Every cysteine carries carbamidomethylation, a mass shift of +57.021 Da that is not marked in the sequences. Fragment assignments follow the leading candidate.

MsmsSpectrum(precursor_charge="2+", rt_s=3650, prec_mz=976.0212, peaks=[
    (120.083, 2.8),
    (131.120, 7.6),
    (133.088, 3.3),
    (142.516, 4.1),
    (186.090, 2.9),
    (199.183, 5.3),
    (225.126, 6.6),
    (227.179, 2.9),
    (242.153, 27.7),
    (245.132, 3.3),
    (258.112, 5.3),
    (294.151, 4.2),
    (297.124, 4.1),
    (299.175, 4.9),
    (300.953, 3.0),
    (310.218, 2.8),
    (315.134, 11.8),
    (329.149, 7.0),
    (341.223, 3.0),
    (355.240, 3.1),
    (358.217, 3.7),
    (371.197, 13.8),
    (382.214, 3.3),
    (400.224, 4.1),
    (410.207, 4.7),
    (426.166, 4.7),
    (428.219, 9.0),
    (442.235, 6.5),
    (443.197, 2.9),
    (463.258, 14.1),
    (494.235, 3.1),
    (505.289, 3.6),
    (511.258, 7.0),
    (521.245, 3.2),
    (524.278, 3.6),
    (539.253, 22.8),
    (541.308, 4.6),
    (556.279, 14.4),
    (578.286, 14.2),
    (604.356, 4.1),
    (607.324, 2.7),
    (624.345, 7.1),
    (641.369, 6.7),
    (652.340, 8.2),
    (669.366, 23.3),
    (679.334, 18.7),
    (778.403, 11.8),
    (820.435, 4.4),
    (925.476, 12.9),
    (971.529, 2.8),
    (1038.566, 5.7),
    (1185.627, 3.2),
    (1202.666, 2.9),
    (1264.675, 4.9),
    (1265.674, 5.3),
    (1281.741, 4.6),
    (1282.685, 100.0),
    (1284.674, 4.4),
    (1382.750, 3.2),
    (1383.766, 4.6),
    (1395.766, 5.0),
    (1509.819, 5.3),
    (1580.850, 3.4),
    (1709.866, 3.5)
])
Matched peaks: 463.258 = y4, 578.286 = y5, 679.334 = y6, 778.403 = y7, 925.476 = y8, 1038.566 = y9, 1185.627 = y10, 1282.685 = y11, 1395.766 = y12, 1509.819 = y13, 1580.850 = y14, 242.153 = b2, 371.197 = b3, 442.235 = b4, 556.279 = b5, 669.366 = b6, 1264.675 = y11-18, 225.126 = b2-17, 539.253 = b5-17, 652.340 = b6-17, 641.369 = a6, 186.090 = internal AN, 245.132 = internal PF, 258.112 = internal QE, 297.124 = internal EAN-18, 299.175 = internal ANI, 315.134 = internal EAN, 329.149 = internal QEA, 358.217 = internal IPF, 428.219 = internal EANI, 443.197 = internal QEAN, 505.289 = internal PFLF, 604.356 = internal PFLFV, 120.083 = immonium F, 1265.674 = y11-18 isotope
Match: LQEANIPFLFVTN(+0.98)NTTK - 0.95
PTMs: deamidation on N13 | Elemental formula: C89H139N21O28 | Monoisotopic mass: 1950.0098 Da | Precursor error: +9.2 ppm | Bonds covered: 12 of 16 | Order taken from the database: L1-Q2, N14-K17

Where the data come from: Conditions of this sample: material: bacterial cells; medium: meat simulation medium; time: exponential growth phase. Proteolysis was carried out with trypsin. MS2 spectra: HCD, acquired on Q Exactive HF-X.